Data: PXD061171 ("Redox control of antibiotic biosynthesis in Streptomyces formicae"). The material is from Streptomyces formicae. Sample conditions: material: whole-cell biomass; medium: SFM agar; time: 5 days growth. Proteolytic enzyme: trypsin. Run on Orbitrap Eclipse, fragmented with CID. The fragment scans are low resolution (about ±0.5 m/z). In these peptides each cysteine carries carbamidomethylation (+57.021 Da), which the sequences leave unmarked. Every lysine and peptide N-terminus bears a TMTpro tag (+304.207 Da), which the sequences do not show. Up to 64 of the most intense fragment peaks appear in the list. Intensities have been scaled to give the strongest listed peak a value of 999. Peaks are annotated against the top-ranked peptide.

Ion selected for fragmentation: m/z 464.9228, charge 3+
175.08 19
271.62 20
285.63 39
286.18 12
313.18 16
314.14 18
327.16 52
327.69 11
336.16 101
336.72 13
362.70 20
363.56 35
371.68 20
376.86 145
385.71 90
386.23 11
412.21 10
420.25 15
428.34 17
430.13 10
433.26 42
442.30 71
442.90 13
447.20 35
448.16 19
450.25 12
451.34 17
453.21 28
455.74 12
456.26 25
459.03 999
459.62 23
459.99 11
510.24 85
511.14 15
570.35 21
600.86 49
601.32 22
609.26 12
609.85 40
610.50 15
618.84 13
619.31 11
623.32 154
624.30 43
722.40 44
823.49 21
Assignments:
- 285.63: b(3)++
- 336.16: b(4)++
- 376.86: b(5)-H2O++
- 385.71: b(5)++
- 433.26: b(2)+
- 442.30: b(6)++
- 453.21: y(3)+
- 459.03: p-H2O+++
- 510.24: y(4)+
- 511.14: y(4)+ isotope
- 570.35: b(3)+
- 600.86: b(9)-H2O++
- 609.85: b(9)++
- 623.32: y(5)+
- 624.30: y(5)+ isotope
- 722.40: y(6)+
- 823.49: y(7)+
Proposed peptide: AGHTVIGYDR - high
Mods: only the fixed ones | Elemental formula: C55[13C]7H98N16[15N]2O18 | Explained intensity: 79% | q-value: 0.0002 | Observed mass: 1391.747 Da